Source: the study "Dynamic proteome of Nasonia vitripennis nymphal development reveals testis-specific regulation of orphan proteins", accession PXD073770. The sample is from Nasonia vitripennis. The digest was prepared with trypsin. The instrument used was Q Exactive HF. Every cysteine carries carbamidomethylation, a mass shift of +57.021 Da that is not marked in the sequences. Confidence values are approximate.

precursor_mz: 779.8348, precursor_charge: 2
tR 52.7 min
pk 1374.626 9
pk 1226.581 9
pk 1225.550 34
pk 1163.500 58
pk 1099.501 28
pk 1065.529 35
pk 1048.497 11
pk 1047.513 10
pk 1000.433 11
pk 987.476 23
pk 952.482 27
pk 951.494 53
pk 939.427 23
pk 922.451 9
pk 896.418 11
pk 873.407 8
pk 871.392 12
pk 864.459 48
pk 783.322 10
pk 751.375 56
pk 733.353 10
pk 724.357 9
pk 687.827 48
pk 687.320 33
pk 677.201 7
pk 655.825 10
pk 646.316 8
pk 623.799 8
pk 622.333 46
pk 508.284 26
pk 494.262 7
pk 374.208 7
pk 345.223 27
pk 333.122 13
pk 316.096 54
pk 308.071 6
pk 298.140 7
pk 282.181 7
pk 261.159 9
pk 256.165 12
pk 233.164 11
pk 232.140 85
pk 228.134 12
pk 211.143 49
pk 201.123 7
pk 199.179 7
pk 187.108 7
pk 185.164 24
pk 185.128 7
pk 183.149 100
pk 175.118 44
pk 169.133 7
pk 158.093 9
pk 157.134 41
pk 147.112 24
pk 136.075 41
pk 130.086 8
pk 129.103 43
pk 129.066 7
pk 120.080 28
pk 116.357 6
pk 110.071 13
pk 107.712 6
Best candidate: EGM(ox)CNSLENYIGR (prob. 99%)
PTMs: oxidation on M3 | Elemental formula: C62H99N19O24S2 | Precursor mass error: -0.1 ppm | Bond coverage: 10 of 12 | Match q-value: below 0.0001 | Source protein: Peptidase M14 domain-containing protein (A0A7M7QXF9) | Location: 148-160 | Protein's organism: Nasonia vitripennis | Neutral mass: 1557.655 Da
Assignments:
Imm-Y: 136.08
y1-NH3: 158.09
y1: 175.12
internal-SL: 201.12
y2: 232.14
internal-M(ox)C: 308.07
b3-H2O: 316.10
y3: 345.22
y4: 508.28
y5: 622.33
b6-H2O: 677.20
y6-H2O: 733.35
y6: 751.38
y7: 864.46
y8: 951.49
y9-H2O: 1047.51
y9-NH3: 1048.50
y9: 1065.53
y10: 1225.55
Likely also present: ALPIYEM(ox)AQNTYK/2 at m/z 779.39, with y1 147.11, b2 185.13, b3 282.18, y6 724.36, y7 871.39, y8 1000.43, y9 1163.50